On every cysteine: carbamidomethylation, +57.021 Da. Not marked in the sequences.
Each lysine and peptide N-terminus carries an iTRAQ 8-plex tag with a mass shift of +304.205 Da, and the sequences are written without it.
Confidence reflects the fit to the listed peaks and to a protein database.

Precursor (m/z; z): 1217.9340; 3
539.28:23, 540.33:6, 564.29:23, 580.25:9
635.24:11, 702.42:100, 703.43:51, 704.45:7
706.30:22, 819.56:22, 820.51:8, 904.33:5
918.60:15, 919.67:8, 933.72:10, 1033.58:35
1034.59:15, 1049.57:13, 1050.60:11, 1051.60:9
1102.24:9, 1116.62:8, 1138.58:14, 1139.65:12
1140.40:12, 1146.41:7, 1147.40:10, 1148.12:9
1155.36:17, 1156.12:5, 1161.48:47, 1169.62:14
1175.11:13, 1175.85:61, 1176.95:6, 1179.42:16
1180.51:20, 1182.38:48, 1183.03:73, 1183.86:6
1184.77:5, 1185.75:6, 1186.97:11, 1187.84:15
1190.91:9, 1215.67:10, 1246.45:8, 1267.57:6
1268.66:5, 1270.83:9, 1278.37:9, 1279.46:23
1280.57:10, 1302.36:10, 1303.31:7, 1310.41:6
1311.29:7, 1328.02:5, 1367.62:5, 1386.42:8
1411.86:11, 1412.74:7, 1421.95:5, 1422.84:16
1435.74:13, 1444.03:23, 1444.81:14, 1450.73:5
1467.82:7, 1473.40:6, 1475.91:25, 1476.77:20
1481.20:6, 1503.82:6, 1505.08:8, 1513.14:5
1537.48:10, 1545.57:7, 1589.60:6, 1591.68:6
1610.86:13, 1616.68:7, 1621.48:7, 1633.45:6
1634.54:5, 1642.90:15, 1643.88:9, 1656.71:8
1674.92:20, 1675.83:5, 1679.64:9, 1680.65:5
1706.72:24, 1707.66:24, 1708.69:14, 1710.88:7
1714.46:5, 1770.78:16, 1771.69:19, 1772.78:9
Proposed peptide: SGDAAIVDM(+15.99)VPGKPM(+31.99)CVESFSDYPPLGR 85%; else something else 15%
Calculated mass: 3650.7880 Da; Precursor mass error: -2.1 ppm; Explained intensity: 34%; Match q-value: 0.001; Order not fixed by the main ion series: S1-D3, P11-K13, P14-V17, E18-F20, S21-D22, P24-L26, G27-R28
Peaks accounted for:
m/z 702.42: y(6)
m/z 703.43: y(6) isotope
m/z 1033.58: b(8)
m/z 1475.91: b(22)++
m/z 564.29: b(3)
m/z 1279.46: b(10)
m/z 539.28: y(5)
m/z 706.30: b(5)
m/z 819.56: b(6)
m/z 1180.51: b(9)
m/z 918.60: b(7)
m/z 1034.59: b(8) isotope
m/z 1138.58: y(10) or y(17)++
m/z 635.24: b(4)
m/z 1186.97: y(18)++
m/z 933.72: b(13)++
m/z 1280.57: b(10) isotope
m/z 919.67: b(7) isotope
m/z 820.51: b(6) isotope
m/z 1710.88: b(26)++
m/z 1310.41: y(20)++
m/z 540.33: y(5) isotope
m/z 1267.57: y(11)
m/z 1367.62: y(21)++
m/z 1268.66: y(11) isotope
m/z 904.33: y(8)

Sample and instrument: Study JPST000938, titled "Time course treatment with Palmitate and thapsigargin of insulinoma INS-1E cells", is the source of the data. Species of origin: Rattus rattus. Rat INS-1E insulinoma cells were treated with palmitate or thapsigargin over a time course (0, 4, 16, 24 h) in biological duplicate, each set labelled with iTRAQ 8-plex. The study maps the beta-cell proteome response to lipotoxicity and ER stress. Sample details: material: INS-1E insulinoma cells; strain: INS-1E. Protease used: trypsin. These are CID spectra acquired on LTQ Orbitrap Velos. Fragment m/z values are accurate only to about 0.5.